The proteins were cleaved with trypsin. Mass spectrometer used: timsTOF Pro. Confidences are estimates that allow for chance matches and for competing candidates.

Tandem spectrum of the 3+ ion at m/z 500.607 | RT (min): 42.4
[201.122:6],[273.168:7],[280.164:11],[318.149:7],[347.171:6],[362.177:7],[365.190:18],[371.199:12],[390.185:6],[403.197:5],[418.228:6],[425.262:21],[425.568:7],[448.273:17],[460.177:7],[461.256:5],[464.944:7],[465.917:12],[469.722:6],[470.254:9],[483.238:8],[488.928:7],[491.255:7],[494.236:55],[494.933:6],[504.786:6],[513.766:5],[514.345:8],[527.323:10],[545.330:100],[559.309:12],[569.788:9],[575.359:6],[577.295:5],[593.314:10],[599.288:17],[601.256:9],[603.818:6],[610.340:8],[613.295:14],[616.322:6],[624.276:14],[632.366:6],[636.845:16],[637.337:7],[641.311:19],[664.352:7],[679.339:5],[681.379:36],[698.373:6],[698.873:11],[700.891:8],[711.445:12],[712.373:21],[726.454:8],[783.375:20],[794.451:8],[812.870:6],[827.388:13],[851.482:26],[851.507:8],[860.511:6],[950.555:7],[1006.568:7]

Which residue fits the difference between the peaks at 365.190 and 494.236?
The match is glutamate (E): gap 129.046, residue mass 129.043.

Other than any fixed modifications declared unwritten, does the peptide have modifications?
Negative.

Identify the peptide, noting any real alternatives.
NLHEFWKPTVTK (99%)

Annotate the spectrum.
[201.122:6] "unassigned",[273.168:7] "y5++",[280.164:11] "unassigned",[318.149:7] "unassigned",[347.171:6] "unassigned",[362.177:7] "unassigned",[365.190:18] "b3",[371.199:12] "unassigned",[390.185:6] "unassigned",[403.197:5] "unassigned",[418.228:6] "unassigned",[425.262:21] "unassigned",[425.568:7] "unassigned",[448.273:17] "y4",[460.177:7] "unassigned",[461.256:5] "unassigned",[464.944:7] "unassigned",[465.917:12] "unassigned",[469.722:6] "b7-NH3++",[470.254:9] "unassigned",[483.238:8] "unassigned",[488.928:7] "unassigned",[491.255:7] "unassigned",[494.236:55] "b4",[494.933:6] "precursor-NH3+++",[504.786:6] "unassigned",[513.766:5] "unassigned",[514.345:8] "unassigned",[527.323:10] "y5-H2O",[545.330:100] "y5",[559.309:12] "y9-H2O++",[569.788:9] "unassigned",[575.359:6] "unassigned",[577.295:5] "b9++",[593.314:10] "unassigned",[599.288:17] "unassigned",[601.256:9] "unassigned",[603.818:6] "unassigned",[610.340:8] "unassigned",[613.295:14] "unassigned",[616.322:6] "unassigned",[624.276:14] "b5-NH3",[632.366:6] "unassigned",[636.845:16] "y10++",[637.337:7] "unassigned",[641.311:19] "b5",[664.352:7] "unassigned",[679.339:5] "unassigned",[681.379:36] "unassigned",[698.373:6] "unassigned",[698.873:11] "unassigned",[700.891:8] "unassigned",[711.445:12] "unassigned",[712.373:21] "unassigned",[726.454:8] "unassigned",[783.375:20] "unassigned",[794.451:8] "unassigned",[812.870:6] "unassigned",[827.388:13] "b6",[851.482:26] "unassigned",[851.507:8] "unassigned",[860.511:6] "unassigned",[950.555:7] "unassigned",[1006.568:7] "y8"

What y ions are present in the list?
y4, y5, y8 and y10.

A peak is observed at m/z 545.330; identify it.
It is y5 at m/z 545.330: the last 5 residues (PTVTK), charge 1+.

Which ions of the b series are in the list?
b3, b4, b5, b6 and b9.

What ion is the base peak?
Identity of m/z 545.330: y5 - the last 5 residues (PTVTK), charge 1+.